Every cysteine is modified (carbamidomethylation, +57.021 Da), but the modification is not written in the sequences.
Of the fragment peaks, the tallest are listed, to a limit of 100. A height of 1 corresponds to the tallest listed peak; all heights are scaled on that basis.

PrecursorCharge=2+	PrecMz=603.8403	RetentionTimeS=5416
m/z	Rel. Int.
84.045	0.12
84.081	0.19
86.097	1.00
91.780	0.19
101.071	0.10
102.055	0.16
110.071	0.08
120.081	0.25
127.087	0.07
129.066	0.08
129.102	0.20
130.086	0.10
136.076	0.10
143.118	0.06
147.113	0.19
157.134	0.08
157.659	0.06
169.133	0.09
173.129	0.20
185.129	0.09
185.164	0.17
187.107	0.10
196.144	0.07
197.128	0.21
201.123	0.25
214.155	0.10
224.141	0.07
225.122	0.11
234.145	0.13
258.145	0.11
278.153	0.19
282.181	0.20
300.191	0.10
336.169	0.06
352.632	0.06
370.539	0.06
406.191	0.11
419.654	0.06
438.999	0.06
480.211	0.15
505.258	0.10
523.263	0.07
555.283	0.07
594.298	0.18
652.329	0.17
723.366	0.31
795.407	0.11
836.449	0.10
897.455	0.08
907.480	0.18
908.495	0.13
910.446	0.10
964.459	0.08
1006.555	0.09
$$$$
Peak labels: y1 (147.113) | y2 (234.145) | y4 (406.191) | y5 (505.258) | y6 (652.329) | y7 (723.366) | y8 (836.449) | y9 (907.480) | y10 (1006.555) | b2 (201.123) | b3 (300.191) | y1-H2O (129.102) | y1-NH3 (130.086) | b3-H2O (282.181) | a2 (173.129) | internal AI-CO (157.134) | internal AI (185.129) | internal SV (187.107) | internal SVA (258.145) | imm(K-NH3) (84.081) | imm(L/I) (86.097) | imm(F) (120.081)
Candidates:
#1 LSVAIAFVGDSK (confident, 99%)
Mods: none
Elemental formula: C55H91N13O17
Monoisotopic mass: 1205.6656 Da
Error: +0.4 ppm
Explained intensity: 56%
Backbone bonds with an ion: 9 of 11
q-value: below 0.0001
Source protein: Retinal-specific phospholipid-transporting ATPase ABCA4 (Abca4, O35600)
Species: Mus musculus

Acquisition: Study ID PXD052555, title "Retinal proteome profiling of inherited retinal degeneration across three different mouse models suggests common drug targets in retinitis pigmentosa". The sample was obtained from Mus musculus. Conditions of this sample: material: retina; genotype: wild type; health: healthy; time: postnatal day 38; setting: dark rearing to postnatal day 28, then cyclic light rearing for 9 days; sex: male. The enzyme used for digestion was trypsin. Precursors were fragmented using HCD; instrument: Q Exactive.